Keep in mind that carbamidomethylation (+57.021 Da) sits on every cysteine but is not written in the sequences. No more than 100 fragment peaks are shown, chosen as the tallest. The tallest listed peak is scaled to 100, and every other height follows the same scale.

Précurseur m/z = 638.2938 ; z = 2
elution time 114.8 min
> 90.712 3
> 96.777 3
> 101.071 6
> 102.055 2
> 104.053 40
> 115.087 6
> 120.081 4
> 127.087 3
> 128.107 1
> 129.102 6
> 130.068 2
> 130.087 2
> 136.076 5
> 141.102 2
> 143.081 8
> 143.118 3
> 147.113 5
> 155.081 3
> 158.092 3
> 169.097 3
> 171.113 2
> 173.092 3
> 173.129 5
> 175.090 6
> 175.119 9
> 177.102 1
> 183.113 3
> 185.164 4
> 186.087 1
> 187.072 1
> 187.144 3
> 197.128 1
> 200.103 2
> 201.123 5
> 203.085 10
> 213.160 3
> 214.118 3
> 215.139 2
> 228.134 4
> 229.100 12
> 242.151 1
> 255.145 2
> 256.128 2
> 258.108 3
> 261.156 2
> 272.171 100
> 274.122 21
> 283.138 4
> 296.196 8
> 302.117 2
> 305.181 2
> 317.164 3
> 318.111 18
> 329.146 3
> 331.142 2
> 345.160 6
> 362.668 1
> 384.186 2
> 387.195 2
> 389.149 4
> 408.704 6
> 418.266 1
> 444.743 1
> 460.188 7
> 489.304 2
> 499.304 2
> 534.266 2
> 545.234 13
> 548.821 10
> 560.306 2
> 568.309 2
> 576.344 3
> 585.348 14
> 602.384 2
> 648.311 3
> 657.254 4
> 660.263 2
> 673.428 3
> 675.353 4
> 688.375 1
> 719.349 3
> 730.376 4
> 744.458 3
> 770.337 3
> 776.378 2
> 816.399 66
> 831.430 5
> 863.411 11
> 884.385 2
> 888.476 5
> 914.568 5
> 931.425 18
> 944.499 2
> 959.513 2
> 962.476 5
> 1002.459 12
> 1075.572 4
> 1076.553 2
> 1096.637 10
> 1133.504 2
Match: AAMADPANFDPR (prob. 99%)
Modifications: none | Elemental formula: C54H82N16O18S | Error: +1.3 ppm | Explained intensity: 61% | Bonds covered: 10 of 11 | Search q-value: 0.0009 | Neutral mass: 1274.573 Da | Residues the ladder does not order: none
Fragment assignments: 175.119 y_1; 272.171 y_2; 387.195 y_3; 534.266 y_4; 648.311 y_5; 719.349 y_6; 816.399 y_7; 408.704 y_7²⁺; 931.425 y_8; 1002.459 y_9; 1133.504 y_10; 143.081 b_2; 274.122 b_3; 345.160 b_4; 460.188 b_5; 158.092 y_1-NH3; 255.145 y_2-NH3; 115.087 a_2; 317.164 a_4; 141.102 internal PA-CO; 169.097 internal PA; 175.090 internal AM-CO; 186.087 internal AN; 187.072 internal AD; 203.085 internal AM; 283.138 internal PAN; 318.111 internal MAD; 389.149 internal AMAD; 545.234 internal PANFD; 104.053 immonium M; 120.081 immonium F

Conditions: The sample: organism: Synechococcus; treatment: cyanophage infection. The digesting enzyme was trypsin. Fragmentation: HCD; instrument: Q Exactive.